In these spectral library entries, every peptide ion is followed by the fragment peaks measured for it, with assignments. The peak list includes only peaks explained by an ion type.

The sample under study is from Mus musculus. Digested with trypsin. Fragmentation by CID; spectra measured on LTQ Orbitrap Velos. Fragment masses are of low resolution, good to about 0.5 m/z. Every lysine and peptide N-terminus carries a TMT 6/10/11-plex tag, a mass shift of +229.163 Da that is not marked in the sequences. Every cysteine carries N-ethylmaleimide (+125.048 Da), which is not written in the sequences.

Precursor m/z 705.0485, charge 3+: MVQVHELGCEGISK
376.3 | 0.189 [y1]; 412.8 | 0.303 [b5 2+]
463.3 | 0.729 [y2]; 477.4 | 1.000 [b6 2+]
534.0 | 0.515 [b7 2+]; 562.4 | 0.487 [b8 2+]
576.4 | 0.178 [y3]; 588.3 | 0.123 [b3]
633.4 | 0.541 [y4]; 634.3 | 0.122 [y4 isotope]
676.3 | 0.353 [b9 2+]; 687.4 | 0.272 [b4]
688.4 | 0.082 [b4 isotope]; 699.0 | 0.105 [parent-H2O 3+]
740.8 | 0.737 [b10 2+]; 762.4 | 0.214 [y5]
769.5 | 0.779 [b11 2+]; 818.9 | 0.084 [y12-NH3 2+ or y12-H2O 2+]
824.4 | 0.161 [b5]; 826.0 | 0.800 [b12 2+]
860.5 | 0.143 [b13-H2O 2+]; 869.5 | 0.262 [b13 2+]
953.5 | 0.082 [b6]; 990.5 | 0.206 [y6]
1047.5 | 0.466 [y7]; 1048.4 | 0.131 [y7 isotope]
1160.6 | 0.244 [y8]; 1289.6 | 0.094 [y9]
Estimated confidence: 0.99

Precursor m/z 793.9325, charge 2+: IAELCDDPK
376.3 | 0.078 [y1]; 473.3 | 0.867 [y2]
474.3 | 0.073 [y2 isotope]; 543.3 | 0.066 [b3]
784.8 | 0.105 [parent-H2O 2+]; 999.5 | 0.195 [b6]
1114.5 | 1.000 [b7]; 1115.5 | 0.220 [b7 isotope]
Estimated confidence: 0.95

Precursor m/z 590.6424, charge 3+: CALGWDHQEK
376.3 | 0.269 [y1]; 385.7 | 0.336 [y4 2+]
505.3 | 0.412 [y2]; 560.4 | 0.063 [b7-H2O 2+]
569.2 | 0.357 [b7 2+]; 584.8 | 1.000 [parent-H2O 3+]
615.3 | 0.080 [y3-H2O]; 616.3 | 0.087 [y3-NH3]
633.3 | 0.649 [b8 2+ or y3]; 697.8 | 0.173 [b9 2+]
699.4 | 0.115 [b4]; 770.5 | 0.075 [y4]
885.4 | 0.095 [y5 or b5]; 1000.5 | 0.475 [b6]
1001.5 | 0.069 [b6 isotope]
Estimated confidence: 0.99

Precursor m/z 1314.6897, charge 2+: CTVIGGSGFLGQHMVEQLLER
658.3 | 0.877 [y5 or b3]; 886.4 | 0.459 [y7]
1017.6 | 0.442 [y8]; 1154.6 | 0.800 [y9]
1155.6 | 0.558 [y9 isotope]; 1176.5 | 0.547 [b9]
1289.5 | 0.714 [b10]; 1290.6 | 0.503 [b10 isotope]
1306.0 | 0.590 [parent-H2O 2+]; 1339.6 | 1.000 [y11]
1340.6 | 0.777 [y11 isotope]; 1452.7 | 0.441 [y12]
1474.6 | 0.584 [b12]; 1656.6 | 0.422 [y14]
1743.8 | 0.616 [y15]; 1970.8 | 0.455 [y18 or b16]
Estimated confidence: 0.99